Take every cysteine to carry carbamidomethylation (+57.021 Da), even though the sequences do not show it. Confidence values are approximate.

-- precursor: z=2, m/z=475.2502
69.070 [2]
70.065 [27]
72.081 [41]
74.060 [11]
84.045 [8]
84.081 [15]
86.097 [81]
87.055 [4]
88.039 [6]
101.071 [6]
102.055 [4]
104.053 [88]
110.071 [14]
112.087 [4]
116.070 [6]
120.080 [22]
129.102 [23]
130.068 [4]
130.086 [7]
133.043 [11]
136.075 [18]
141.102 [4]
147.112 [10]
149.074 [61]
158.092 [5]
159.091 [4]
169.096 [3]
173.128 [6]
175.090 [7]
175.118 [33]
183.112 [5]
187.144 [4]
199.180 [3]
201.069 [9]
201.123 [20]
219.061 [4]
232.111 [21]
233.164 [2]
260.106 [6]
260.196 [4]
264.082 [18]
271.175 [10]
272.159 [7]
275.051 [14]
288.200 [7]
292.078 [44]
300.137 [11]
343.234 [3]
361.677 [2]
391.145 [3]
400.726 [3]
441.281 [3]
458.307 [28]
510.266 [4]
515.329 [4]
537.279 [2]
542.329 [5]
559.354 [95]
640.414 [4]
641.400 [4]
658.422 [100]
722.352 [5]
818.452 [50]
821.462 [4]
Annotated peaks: 175.118 (y1 +R) | 288.200 (y2 +I) | 458.307 (y4 +GL) | 559.354 (y5 +T) | 658.422 (y6 +V) | 818.452 (y7 +C) | 292.078 (b2 +MC) | 391.145 (b3 +V) | 158.092 (y1-NH3) | 271.175 (y2-NH3) | 441.281 (y4-NH3) | 542.329 (y5-NH3) | 640.414 (y6-H2O) | 641.400 (y6-NH3) | 400.726 (y7-H2O^2) | 264.082 (a2) | 173.128 (internal VT-CO) | 183.112 (internal VT-H2O) | 201.123 (internal VT) | 232.111 (internal CV-CO) | 260.106 (internal CV) | 272.159 (internal TGL) | 72.081 (imm. V) | 74.060 (imm. T) | 86.097 (imm. L/I) | 104.053 (imm. M) | 112.087 (imm. R-NH3) | 133.043 (imm. C(cam))
Suggested sequence: MCVTGLIR (firm, 99%)
Mods: only the fixed ones
Precursor error: -2.8 ppm
Matched intensity: 68%
Bonds covered: 6 of 7
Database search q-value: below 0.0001
Species: Mytilus edulis
Neutral mass: 948.486 Da

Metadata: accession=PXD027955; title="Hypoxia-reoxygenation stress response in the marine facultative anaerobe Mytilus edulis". Organism(s): Mytilus edulis. Peptides were produced with trypsin as the protease. Data were collected on Q Exactive.